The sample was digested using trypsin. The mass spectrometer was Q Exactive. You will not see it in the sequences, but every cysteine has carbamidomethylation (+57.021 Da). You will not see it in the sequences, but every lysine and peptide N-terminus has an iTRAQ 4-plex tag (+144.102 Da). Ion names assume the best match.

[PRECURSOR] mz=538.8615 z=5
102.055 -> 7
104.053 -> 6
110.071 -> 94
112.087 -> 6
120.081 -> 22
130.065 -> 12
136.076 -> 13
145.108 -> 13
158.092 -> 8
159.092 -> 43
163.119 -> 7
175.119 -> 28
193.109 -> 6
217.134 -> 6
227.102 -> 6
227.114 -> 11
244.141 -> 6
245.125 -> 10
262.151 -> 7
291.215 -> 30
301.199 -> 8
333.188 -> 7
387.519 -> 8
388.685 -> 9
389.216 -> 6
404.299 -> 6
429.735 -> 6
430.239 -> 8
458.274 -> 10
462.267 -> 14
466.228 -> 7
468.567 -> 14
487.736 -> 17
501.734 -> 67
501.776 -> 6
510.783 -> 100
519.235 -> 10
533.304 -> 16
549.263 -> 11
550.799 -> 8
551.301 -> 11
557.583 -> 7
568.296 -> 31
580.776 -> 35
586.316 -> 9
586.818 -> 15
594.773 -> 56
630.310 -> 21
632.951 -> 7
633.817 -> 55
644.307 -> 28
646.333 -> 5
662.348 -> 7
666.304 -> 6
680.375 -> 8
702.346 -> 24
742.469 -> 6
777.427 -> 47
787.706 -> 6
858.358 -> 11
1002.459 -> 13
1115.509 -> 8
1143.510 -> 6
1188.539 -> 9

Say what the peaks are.
175.12 y1+ +R
262.15 y2+ +S
462.27 y4+ +SL
533.30 y5+ +A
680.38 y6+ +F
777.43 y7+ +P
389.22 y7++
510.78 y9++ +SR
568.30 y10++ +D
633.82 y11++ +M
702.35 y12++ +H
468.57 y12+++
388.69 b4++
1002.46 b6+ +PE
501.73 b6++
1188.54 b7+ +W
594.77 b7++
644.31 b8++ +V
519.24 b10+++ +HM
557.58 b11+++ +D
158.09 y1-NH3+
244.14 y2-H2O+
245.13 y2-NH3+
501.78 y9-H2O++
227.10 int. PE
102.06 immonium E
104.05 immonium M
110.07 immonium H
112.09 immonium R-NH3
120.08 immonium F
159.09 immonium W
145.11 intact tag

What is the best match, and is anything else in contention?
1) WCERPEWVHMDSRPFASLSR: 99%

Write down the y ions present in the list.
y1, y2, y4, y5, y6, y7, y9, y10, y11 and y12.

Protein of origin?
Glucose-6-phosphatase 3 (G6pc3, Q6NSQ9), residues 234 to 253.